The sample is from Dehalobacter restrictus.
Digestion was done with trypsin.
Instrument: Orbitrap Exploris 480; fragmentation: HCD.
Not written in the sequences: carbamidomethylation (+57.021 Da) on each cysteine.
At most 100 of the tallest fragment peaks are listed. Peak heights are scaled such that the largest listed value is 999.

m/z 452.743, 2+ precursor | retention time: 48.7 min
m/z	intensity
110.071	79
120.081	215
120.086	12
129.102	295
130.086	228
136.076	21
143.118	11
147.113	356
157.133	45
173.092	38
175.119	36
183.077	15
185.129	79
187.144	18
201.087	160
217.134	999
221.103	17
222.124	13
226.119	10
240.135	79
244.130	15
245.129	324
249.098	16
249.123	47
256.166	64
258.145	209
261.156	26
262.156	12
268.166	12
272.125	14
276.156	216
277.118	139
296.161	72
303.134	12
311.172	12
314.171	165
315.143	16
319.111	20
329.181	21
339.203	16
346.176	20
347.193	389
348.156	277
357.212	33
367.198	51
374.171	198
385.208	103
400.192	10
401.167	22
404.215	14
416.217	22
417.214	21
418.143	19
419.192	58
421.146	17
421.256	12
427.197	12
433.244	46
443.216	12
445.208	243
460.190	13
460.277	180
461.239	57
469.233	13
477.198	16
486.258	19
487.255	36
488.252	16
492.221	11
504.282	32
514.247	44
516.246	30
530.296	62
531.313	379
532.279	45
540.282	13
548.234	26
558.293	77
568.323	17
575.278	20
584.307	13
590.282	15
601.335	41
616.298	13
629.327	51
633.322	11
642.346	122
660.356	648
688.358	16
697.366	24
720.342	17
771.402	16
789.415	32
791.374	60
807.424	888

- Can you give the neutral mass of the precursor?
  It comes to 903.471 Da, via (m/z − 1.00728) × 2.

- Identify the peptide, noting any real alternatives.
  * PFEALAEK (99%)

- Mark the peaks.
  y1 = 147.113, y2 = 276.156, y3 = 347.193, y4 = 460.277, y5 = 531.313, y6 = 660.356, y7 = 807.424, y7++ = 404.215, b2 = 245.129, b3 = 374.171, b4 = 445.208, b5 = 558.293, b6 = 629.327, y1-H2O = 129.102, y1-NH3 = 130.086, y2-H2O = 258.145, y3-H2O = 329.181, y6-H2O = 642.346, y7-H2O = 789.415, b4-H2O = 427.197, b5-H2O = 540.282, a2 = 217.134, a3 = 346.176, a4 = 417.214, a5 = 530.296, a6 = 601.335, internal AL-CO = 157.133, internal EA-CO = 173.092, internal EA-H2O = 183.077, internal AL = 185.129, internal EA = 201.087, internal FE-CO = 249.123, internal ALA = 256.166, internal FE = 277.118, internal EAL-H2O = 296.161, internal EAL = 314.171, internal FEA = 348.156, internal EALA = 385.208, internal FEAL = 461.239, imm. F = 120.081

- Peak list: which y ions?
  y1, y2, y3, y4, y5, y6 and y7.

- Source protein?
  2-hydroxyacyl-CoA dehydratase (GQ588_12615, A0A857DJ96), residues 286 to 293.

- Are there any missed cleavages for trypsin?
  No missed cleavages.